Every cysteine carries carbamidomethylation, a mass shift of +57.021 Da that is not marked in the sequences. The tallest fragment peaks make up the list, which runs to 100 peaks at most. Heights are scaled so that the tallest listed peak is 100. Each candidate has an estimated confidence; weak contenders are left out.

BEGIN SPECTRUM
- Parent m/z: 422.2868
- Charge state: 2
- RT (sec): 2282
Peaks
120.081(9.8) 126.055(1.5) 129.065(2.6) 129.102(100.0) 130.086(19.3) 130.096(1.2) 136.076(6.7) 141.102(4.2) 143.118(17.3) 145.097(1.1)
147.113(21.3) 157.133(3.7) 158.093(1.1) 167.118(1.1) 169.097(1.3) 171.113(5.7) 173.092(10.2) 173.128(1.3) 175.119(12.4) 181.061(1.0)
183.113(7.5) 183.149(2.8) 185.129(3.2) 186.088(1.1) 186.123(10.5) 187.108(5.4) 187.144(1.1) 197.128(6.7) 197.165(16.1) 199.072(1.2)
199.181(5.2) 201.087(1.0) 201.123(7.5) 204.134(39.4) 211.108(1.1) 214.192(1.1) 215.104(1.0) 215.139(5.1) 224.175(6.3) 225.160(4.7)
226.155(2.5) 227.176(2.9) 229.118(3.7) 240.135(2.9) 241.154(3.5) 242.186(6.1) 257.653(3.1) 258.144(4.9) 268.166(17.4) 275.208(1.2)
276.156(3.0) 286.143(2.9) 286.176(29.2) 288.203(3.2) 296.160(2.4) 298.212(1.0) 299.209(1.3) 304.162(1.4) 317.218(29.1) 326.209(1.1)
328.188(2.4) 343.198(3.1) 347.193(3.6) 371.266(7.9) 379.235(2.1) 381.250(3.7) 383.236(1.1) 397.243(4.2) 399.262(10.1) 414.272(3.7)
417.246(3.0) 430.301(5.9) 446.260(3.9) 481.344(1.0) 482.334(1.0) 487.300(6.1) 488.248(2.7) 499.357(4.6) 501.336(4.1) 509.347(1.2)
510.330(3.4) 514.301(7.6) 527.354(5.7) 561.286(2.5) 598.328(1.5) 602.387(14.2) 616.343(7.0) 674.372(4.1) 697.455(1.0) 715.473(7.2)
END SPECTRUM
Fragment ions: y1 = 147.11, y2 = 204.13, y3 = 317.22, y4 = 430.30, y5 = 501.34, y6 = 602.39, y7 = 715.47, b2 = 242.19, b4 = 414.27, b5 = 527.35, b7 = 697.46, y1-H2O = 129.10, y1-NH3 = 130.09, y2-H2O = 186.12, y2-NH3 = 187.11, y3-H2O = 299.21, b2-H2O = 224.18, b2-NH3 = 225.16, b3-NH3 = 326.21, b4-NH3 = 397.24, b5-H2O = 509.35, b5-NH3 = 510.33, a2 = 214.19, a5 = 499.36, int LTA-H2O = 268.17, int LTA = 286.18, int AII = 298.21, int LTAI = 399.26
Proposed sequence: KLTAIIGK
P(correct): 99%
Modifications: none
Chemical formula: C39H74N10O10
Cleavages seen: 7 of 7
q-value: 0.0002
Protein match: Protein RecA (recA, P62221)
Order not fixed by the main ion series: none

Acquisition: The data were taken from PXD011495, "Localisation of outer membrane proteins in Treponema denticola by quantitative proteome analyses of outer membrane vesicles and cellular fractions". The sample comes from Treponema denticola ATCC 35405. SDS-PAGE for 6 min, in-gel trypsin digestion, Orbitrap (Q Exactive) LC-MS/MS, label-free quantification with MaxQuant. Experimental condition: strain: ATCC 35405. Digest: trypsin. Recorded on Q Exactive.